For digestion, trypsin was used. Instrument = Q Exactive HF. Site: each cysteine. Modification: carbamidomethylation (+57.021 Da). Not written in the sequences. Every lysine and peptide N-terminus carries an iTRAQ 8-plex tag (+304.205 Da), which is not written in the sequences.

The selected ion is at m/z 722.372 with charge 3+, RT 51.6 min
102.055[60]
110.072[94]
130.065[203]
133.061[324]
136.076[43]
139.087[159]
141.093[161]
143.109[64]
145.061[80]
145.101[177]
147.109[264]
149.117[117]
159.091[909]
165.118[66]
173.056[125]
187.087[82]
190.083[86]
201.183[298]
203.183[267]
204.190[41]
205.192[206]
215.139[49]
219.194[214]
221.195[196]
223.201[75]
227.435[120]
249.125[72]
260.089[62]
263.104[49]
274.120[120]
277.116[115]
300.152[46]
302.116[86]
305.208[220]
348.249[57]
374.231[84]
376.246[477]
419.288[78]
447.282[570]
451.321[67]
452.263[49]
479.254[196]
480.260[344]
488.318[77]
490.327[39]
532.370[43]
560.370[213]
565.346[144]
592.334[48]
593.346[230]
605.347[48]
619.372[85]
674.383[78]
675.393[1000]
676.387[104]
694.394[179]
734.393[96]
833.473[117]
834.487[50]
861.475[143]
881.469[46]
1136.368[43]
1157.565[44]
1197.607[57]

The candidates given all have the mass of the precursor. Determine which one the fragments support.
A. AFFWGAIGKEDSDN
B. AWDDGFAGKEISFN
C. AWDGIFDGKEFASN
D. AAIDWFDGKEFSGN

The answer is D, AAIDWFDGKEFSGN.

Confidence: 99%
Fragment matches: y(1) 133.061 | y(2) 190.083 | y(3) 277.116 | y(8) 1157.565 | b(1) 376.246 | b(2) 447.282 | b(3) 560.370 | b(4) 675.393 | b(5) 861.475 | y(2)-NH3 173.056 | y(3)-NH3 260.089 | a(1) 348.249 | a(2) 419.288 | a(3) 532.370 | internal SG 145.061 | internal FD 263.104 | internal AID 300.152 | internal GK 490.327 | internal GKE 619.372 | internal DGKE 734.393 | imm(E) 102.055 | imm(W) 159.091